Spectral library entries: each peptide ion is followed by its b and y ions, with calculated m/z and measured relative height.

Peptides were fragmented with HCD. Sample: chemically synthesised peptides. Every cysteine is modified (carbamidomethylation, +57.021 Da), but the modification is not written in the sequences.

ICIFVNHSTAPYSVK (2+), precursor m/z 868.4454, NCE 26
147.113; 260 "y1"
246.181; 200 "y2"
274.122; 999 "b2"
333.213; 300 "y3"
387.206; 589 "b3"
495.256; 30 "y9++"
496.277; 60 "y4"
534.274; 280 "b4"
552.278; 80 "y10++"
572.284; 50 "b10++"
593.329; 899 "y5"
601.812; 120 "y11++"
620.811; 50 "b11++"
633.343; 140 "b5"
664.366; 200 "y6"
675.346; 529 "y12++"
702.342; 80 "b12++"
731.888; 719 "y13++"
745.858; 100 "b13++"
747.386; 80 "b6"
765.414; 200 "y7"
795.393; 20 "b14++"
811.903; 749 "y14++"
852.446; 579 "y8"
884.445; 250 "b7"
971.477; 140 "b8"
989.505; 509 "y9"
1072.524; 130 "b9"
1103.548; 989 "y10"
1143.562; 669 "b10"
1202.616; 450 "y11"
1240.614; 20 "b11"
1349.685; 559 "y12"
1403.678; 120 "b12"
1462.769; 290 "y13"
1490.710; 120 "b13"
1589.778; 110 "b14"

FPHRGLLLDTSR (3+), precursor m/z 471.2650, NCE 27
175.119; 36 "y1"
245.128; 119 "b2"
262.151; 24 "y2"
269.648; 12 "b4++"
296.158; 48 "y5++"
354.701; 107 "b6++"
363.199; 274 "y3"
382.187; 12 "b3"
411.243; 178 "b7++"
467.785; 71 "b8++"
478.226; 488 "y4"
515.804; 95 "y9++"
525.298; 48 "b9++"
575.822; 36 "b10++"
584.333; 999 "y10++"
591.310; 369 "y5"
632.860; 951 "y11++"
704.394; 95 "y6"
708.394; 59 "b6"
821.478; 71 "b7"
874.499; 24 "y8"

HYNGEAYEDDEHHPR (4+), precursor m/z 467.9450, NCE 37
175.119; 270 "y1"
205.119; 20 "y3++"
272.172; 999 "y2"
273.648; 150 "y4++"
301.130; 340 "b2"
338.170; 60 "y5++"
395.683; 150 "y6++"
409.231; 500 "y3"
415.172; 90 "b3"
453.197; 160 "y7++"
472.194; 370 "b4"
517.718; 220 "y8++"
546.290; 230 "y4"
599.250; 120 "y9++"
601.237; 360 "b5"
634.768; 30 "y10++"
672.274; 170 "b6"
675.332; 200 "y5"
790.359; 140 "y6"
905.386; 160 "y7"
1034.429; 120 "y8"

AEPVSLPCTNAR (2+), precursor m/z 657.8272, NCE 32
175.119; 30 "y1"
201.087; 70 "b2"
298.140; 50 "b3"
359.669; 60 "y6++"
416.211; 10 "y7++"
461.247; 10 "y4"
484.240; 10 "b5"
557.787; 130 "y10++"
621.277; 30 "y5"
718.330; 999 "y6"
831.414; 130 "y7"
918.446; 689 "y8"
1017.515; 110 "y9"
1114.567; 160 "y10"

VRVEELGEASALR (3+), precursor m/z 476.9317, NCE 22
175.119; 50 "y1"
223.640; 60 "y4++"
256.177; 20 "b2"
259.158; 150 "y5++"
288.203; 120 "y2"
307.169; 70 "b5++"
323.680; 40 "y6++"
352.190; 120 "y7++"
359.240; 250 "y3"
363.711; 110 "b6++"
392.222; 140 "b7++"
408.732; 50 "y8++"
446.272; 899 "y4"
456.743; 360 "b8++"
484.288; 70 "b4"
492.261; 130 "b9++"
517.309; 999 "y5"
535.777; 40 "b10++"
613.330; 619 "b5"
646.352; 220 "y6"
703.373; 420 "y7"
726.414; 460 "b6"
783.436; 300 "b7"
816.457; 20 "y8"
912.479; 250 "b8"
983.516; 30 "b9"

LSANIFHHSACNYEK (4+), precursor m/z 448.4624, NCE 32
147.113; 769 "y1"
201.123; 330 "b2"
276.155; 599 "y2"
386.203; 240 "b4"
439.219; 420 "y3"
504.714; 599 "y8++"
553.262; 220 "y4"
573.243; 669 "y9++"
646.777; 759 "y10++"
703.320; 340 "y11++"
713.292; 350 "y5"
760.341; 799 "y12++"
784.329; 330 "y6"
795.860; 110 "y13++"
871.361; 829 "y7"
1008.420; 999 "y8"
1145.479; 250 "y9"